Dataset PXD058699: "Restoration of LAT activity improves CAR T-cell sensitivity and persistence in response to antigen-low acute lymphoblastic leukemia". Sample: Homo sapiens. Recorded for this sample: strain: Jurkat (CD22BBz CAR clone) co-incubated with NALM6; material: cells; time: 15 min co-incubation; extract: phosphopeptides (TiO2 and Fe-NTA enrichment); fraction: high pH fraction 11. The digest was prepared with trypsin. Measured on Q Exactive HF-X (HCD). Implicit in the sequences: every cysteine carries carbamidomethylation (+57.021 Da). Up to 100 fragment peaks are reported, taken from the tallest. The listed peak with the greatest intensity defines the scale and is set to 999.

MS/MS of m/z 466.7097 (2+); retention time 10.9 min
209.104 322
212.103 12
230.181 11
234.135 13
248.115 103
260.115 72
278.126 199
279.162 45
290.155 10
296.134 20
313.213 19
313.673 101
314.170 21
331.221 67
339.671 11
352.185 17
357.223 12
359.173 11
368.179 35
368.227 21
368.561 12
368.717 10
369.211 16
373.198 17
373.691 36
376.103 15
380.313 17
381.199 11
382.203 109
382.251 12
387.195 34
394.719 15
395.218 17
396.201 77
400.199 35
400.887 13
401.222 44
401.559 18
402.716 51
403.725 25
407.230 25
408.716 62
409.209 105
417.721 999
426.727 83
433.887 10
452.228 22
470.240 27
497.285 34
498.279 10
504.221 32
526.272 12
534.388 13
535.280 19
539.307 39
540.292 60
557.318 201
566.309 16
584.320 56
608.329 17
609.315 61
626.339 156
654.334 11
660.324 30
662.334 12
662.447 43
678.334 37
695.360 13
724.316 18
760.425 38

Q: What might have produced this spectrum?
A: AHS[Phospho]PERR [99%]

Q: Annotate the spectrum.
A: 331.221 [y2] | 557.318 [y4] | 279.162 [y4++] | 724.316 [y5] | 209.104 [b2] | 376.103 [b3] | 313.213 [y2-H2O] | 539.307 [y4-H2O] | 540.292 [y4-NH3] | 626.339 [y5-H3PO4] | 313.673 [y5-H3PO4++] | 382.203 [y6-H3PO4++] | 278.126 [b3-H3PO4] | 504.221 [b5-H3PO4] | 660.324 [b6-H3PO4] | 417.721 [prec-H3PO4++]

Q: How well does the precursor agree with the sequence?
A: Calc. m/z 466.7085, error +2.5 ppm.

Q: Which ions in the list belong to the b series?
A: b2 and b3.

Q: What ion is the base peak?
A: The ion at m/z 417.721 is prec-H3PO4++, corresponding to the whole peptide after loss of phosphoric acid.

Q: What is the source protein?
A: VWFA and cache domain-containing protein 1 (CACHD1, Q5VU97), residues 1176 to 1182 (other genes whose proteins hold it: 1).